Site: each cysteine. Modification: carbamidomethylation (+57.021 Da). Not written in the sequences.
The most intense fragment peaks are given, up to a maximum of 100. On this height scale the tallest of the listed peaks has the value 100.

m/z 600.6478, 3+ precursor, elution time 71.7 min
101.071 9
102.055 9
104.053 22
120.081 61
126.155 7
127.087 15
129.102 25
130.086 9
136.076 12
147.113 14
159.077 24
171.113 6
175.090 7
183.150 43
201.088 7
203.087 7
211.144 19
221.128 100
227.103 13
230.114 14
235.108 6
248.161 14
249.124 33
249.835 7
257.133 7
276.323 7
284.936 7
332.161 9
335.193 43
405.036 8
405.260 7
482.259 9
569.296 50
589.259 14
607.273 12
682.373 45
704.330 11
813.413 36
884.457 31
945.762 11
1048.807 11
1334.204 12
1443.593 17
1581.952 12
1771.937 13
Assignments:
  147.11 y1 +K
  248.16 y2 +T
  335.19 y3 +S
  482.26 y4 +F
  569.30 y5 +S
  682.37 y6 +L
  813.41 y7 +M
  884.46 y8 +A
  249.12 b2 +TF
  607.27 b6
  704.33 b7 +P
  129.10 y1-H2O
  130.09 y1-NH3
  332.16 b3-H2O
  589.26 b6-H2O
  221.13 a2
  159.08 int. TG
  171.11 int. VA
  175.09 int. AM-CO
  183.15 int. PI-CO
  201.09 int. AE
  203.09 int. AM
  211.14 int. PI
  227.10 int. EP
  230.11 int. TGA
  235.11 int. SF
  102.06 immonium E
  104.05 immonium M
  120.08 immonium F
Top candidate: TFTGAEPIVAMLSFSTK (99%)
Mods: none
Chemical formula: C82H130N18O25S
Error: +2.2 ppm
Explained intensity: 81%
Bond coverage: 11 of 16
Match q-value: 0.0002
From protein: Phosphate acetyltransferase (pta, S6A3H8)
Position in protein: 198-214

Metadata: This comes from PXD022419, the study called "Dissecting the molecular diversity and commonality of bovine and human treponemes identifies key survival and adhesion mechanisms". The protein sample was treated with trypsin for digestion. Instrument of acquisition: Q Exactive.